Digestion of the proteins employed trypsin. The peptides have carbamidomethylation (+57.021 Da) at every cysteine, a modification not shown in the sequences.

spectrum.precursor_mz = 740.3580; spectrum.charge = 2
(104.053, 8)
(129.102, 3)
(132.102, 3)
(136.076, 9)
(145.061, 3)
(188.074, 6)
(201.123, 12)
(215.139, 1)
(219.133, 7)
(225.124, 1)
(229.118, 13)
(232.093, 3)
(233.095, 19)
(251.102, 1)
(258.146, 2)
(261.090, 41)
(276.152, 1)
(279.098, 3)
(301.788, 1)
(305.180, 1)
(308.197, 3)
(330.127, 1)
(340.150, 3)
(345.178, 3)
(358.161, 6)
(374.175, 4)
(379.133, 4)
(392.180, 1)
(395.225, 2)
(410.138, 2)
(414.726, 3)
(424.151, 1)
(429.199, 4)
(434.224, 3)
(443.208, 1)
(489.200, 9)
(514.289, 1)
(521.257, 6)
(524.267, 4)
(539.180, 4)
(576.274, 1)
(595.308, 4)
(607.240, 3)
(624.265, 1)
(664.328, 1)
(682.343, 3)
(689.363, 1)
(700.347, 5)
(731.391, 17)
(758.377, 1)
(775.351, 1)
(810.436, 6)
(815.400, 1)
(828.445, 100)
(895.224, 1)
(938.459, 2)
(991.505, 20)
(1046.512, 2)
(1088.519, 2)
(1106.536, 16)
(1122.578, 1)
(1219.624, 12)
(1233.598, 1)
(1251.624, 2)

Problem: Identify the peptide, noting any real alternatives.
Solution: MEIDYPPLSEASK
Reliability: high, 99%
Other possibilities: none in contention

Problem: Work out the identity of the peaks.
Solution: 828.445 [y8], 261.090 [b2], 991.505 [y9], 233.095 [a2], 731.391 [y7], 1106.536 [y10], 201.123 [internal-LS], 1219.624 [y11], 136.076 [immonium Y], 489.200 [b4], 104.053 [immonium M], 521.257 [y5], 810.436 [y8-H2O], 374.175 [b3], 524.267 [internal-PPLSE], 595.308 [internal-PPLSEA], 279.098 [internal-DY], 414.726 [y8²⁺], 308.197 [internal-PPL], 129.102 [y1-H2O], 434.224 [y4], 1088.519 [y10-H2O], 395.225 [internal-PPLS], 392.180 [internal-IDY], 305.180 [y3], 251.102 [internal-DY-CO]
Another precursor seems to contribute: VEEALKDFNASGSL/2 at m/z 740.37, with 132.102 [y1], 219.133 [y2], 229.118 [b2], 358.161 [b3], 429.199 [b4], 938.459 [y9], 1046.512 [b9], 1122.578 [y11], 1251.624 [y12]